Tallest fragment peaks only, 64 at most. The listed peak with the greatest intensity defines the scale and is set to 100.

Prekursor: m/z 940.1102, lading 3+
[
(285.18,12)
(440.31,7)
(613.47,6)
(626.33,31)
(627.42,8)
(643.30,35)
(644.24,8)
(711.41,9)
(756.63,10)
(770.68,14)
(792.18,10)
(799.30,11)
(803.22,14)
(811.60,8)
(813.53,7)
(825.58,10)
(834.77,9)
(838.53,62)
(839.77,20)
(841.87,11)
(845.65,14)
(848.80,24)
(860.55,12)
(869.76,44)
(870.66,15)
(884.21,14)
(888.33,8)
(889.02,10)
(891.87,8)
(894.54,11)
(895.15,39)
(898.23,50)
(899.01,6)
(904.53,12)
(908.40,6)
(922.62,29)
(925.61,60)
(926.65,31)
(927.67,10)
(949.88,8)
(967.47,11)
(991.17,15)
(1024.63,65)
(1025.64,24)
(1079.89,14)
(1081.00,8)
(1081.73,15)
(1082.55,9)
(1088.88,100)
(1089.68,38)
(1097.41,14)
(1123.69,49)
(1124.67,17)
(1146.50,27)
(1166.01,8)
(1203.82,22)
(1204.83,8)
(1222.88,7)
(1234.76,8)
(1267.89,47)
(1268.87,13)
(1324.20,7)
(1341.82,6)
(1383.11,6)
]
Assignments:
m/z 626.33: y6
m/z 838.53: y8
m/z 925.61: y9
m/z 1024.63: y10
m/z 1123.69: y11
m/z 756.63: y14++
m/z 869.76: y16++
m/z 1088.88: y20++
m/z 1146.50: y21++
m/z 1203.82: y22++
m/z 1267.89: y23++
m/z 845.65: y23+++
m/z 894.54: y24+++
m/z 285.18: b2
m/z 643.30: b5
m/z 967.47: b8
m/z 1081.73: b9
m/z 799.30: b13++
m/z 898.23: b15++
m/z 991.17: b17++
m/z 1097.41: b19++
m/z 1166.01: b20++
m/z 908.40: y9-NH3
m/z 860.55: y16-H2O++
m/z 848.80: b14++ or b23+++
m/z 627.42: y6 iso1
m/z 644.24: b5 iso1
m/z 1025.64: y10 iso1
m/z 1082.55: b9 iso1
m/z 1124.67: y11 iso1
Sequences that fit:
- HFKDDPNINPEEC(cam)VVVSPDHGGVTR [99%]
PTMs: carbamidomethylation on C13; Formula: C120H184N36O41S; Error: -1.9 ppm; Share of listed intensity explained: 66%; Cleavages seen: 15 of 24; Protein: Ribose-phosphate pyrophosphokinase (prs, P65236); Protein positions: 161-185; Measured neutral mass: 2817.309 Da; Order taken from the database: P6-I8, P10-E11, E12-C13, P18-D19, G21-R25

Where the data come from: The sample derives from Staphylococcus aureus subsp. aureus str. Newman. enzyme=trypsin. The technique used to fragment the peptides was CID. Fragments were measured at unit resolution, so match them within 0.5 m/z.